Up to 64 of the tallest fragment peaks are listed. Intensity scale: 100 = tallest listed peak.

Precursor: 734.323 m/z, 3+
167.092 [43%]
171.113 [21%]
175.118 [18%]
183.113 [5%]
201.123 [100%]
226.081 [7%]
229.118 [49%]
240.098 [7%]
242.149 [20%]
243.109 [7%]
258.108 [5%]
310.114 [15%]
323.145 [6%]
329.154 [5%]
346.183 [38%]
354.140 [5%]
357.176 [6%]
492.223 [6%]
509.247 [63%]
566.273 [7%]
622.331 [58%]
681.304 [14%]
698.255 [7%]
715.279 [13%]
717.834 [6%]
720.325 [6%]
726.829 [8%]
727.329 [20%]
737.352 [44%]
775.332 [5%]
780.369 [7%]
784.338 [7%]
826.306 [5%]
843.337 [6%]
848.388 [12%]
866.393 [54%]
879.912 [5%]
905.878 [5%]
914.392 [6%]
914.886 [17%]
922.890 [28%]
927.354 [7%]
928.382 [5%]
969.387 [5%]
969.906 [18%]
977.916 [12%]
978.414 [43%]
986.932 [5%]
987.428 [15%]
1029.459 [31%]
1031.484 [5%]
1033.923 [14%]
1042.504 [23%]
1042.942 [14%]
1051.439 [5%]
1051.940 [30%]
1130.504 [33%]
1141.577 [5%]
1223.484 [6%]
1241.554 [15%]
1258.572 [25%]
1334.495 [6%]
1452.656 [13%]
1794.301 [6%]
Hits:
* VEQNYDH[+57.0215]QTYEDLYGNR (good, 90%)
Theoretical neutral mass: 2199.9457 Da
Residues the ladder does not order: N4-Y5, G15-N16
Assigned peaks:
167.092 [43%] = n/a
171.113 [21%] = n/a
175.118 [18%] = y1
183.113 [5%] = n/a
201.123 [100%] = a2
226.081 [7%] = n/a
229.118 [49%] = b2
240.098 [7%] = internal-EQ-H2O
242.149 [20%] = n/a
243.109 [7%] = internal-QN
258.108 [5%] = internal-EQ
310.114 [15%] = internal-DH[+57.0215]
323.145 [6%] = internal-H[+57.0215]Q
329.154 [5%] = y3-NH3
346.183 [38%] = y3
354.140 [5%] = n/a
357.176 [6%] = b3
492.223 [6%] = y4-NH3
509.247 [63%] = y4
566.273 [7%] = n/a
622.331 [58%] = y5
681.304 [14%] = n/a
698.255 [7%] = n/a
715.279 [13%] = n/a
717.834 [6%] = y11-H2O++
720.325 [6%] = y6-NH3
726.829 [8%] = y11++
727.329 [20%] = n/a
737.352 [44%] = y6
775.332 [5%] = y12-H2O++
780.369 [7%] = n/a
784.338 [7%] = y12++
826.306 [5%] = n/a
843.337 [6%] = n/a
848.388 [12%] = y7-H2O
866.393 [54%] = y7
879.912 [5%] = n/a
905.878 [5%] = n/a
914.392 [6%] = y14-NH3++
914.886 [17%] = n/a
922.890 [28%] = y14++
927.354 [7%] = n/a
928.382 [5%] = b14++
969.387 [5%] = n/a
969.906 [18%] = n/a
977.916 [12%] = y15-H2O++
978.414 [43%] = y15-NH3++
986.932 [5%] = y15++
987.428 [15%] = n/a
1029.459 [31%] = y8
1031.484 [5%] = n/a
1033.923 [14%] = n/a
1042.504 [23%] = n/a
1042.942 [14%] = y16-NH3++
1051.439 [5%] = y16++
1051.940 [30%] = n/a
1130.504 [33%] = y9
1141.577 [5%] = n/a
1223.484 [6%] = n/a
1241.554 [15%] = y10-NH3
1258.572 [25%] = y10
1334.495 [6%] = n/a
1452.656 [13%] = y11
1794.301 [6%] = n/a

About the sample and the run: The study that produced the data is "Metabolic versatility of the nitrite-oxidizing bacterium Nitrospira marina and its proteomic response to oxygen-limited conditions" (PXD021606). This sample is of Nitrospira marina Nb-295 origin. Conditions of this sample: strain: Nb-295; material: cells. The digesting enzyme was trypsin. Run on Q Exactive.